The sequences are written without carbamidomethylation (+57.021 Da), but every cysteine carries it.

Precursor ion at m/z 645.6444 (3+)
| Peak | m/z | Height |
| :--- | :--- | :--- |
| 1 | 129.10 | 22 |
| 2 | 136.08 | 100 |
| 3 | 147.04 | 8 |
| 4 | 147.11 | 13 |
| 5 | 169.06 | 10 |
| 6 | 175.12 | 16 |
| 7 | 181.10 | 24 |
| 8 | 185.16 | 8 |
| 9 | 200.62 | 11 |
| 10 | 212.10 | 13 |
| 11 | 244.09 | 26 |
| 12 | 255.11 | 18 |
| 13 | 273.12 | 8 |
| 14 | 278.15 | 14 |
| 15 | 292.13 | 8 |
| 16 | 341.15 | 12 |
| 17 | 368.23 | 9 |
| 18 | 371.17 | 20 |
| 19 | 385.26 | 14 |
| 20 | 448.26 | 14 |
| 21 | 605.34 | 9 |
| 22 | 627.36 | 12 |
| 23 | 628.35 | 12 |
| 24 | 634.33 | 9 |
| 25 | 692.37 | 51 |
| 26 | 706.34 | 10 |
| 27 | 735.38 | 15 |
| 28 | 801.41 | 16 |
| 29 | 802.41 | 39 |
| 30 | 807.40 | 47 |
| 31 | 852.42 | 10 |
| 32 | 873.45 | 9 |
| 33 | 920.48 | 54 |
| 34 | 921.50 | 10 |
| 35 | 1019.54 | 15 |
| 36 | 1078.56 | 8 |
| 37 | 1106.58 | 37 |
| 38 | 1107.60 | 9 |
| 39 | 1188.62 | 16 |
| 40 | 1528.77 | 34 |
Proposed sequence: YQDPNEPDKITADGIMK (0.99)
Mods: none
Calculated monoisotopic mass: 1933.9091 Da
Error: +1.2 ppm
Explained intensity: 36%
Bond coverage: 8 of 16
Protein: Defective in cullin neddylation protein (550726, A0A7M7R7B7)
Organism: Apis mellifera
Residues whose order the peaks leave open: Y1-Q2, P4-E6, P7-I10, A12-D13, G14-I15
What each peak is:
mz,ion
147.11,y1
278.15,y2
448.26,y4
634.33,y6
735.38,y7
1188.62,y11
1528.77,y14
292.13,b2
129.10,y1-H2O
244.09,int(ADG)
341.15,int(QDP)
136.08,Y immonium
Likely interfering peptide: GQSVLDSGYPIR, 2+, precursor 646.34. Ions: y1 175.12, b3 273.12, y3 385.26, y5 605.34, y6 692.37, y7 807.40, y8 920.48, y10 1106.58

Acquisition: Species: Apis mellifera. The study asks why honey bees selected for royal jelly production raise far more queens, focusing on sensory differences in nurse bees. Antennal proteomes of nurse bees from unselected Italian bees and royal jelly bees (3 colonies each) were compared by label-free quantification. Nurse bee antennae homogenized in liquid nitrogen, urea/thiourea/CHAPS lysis, trypsin digestion, high pH reversed-phase fractionation into 7 fractions; nano-LC-MS/MS on Q Exactive HF with EASY-nLC 1200; label-free quantification in PEAKS. The enzyme used for digestion was trypsin.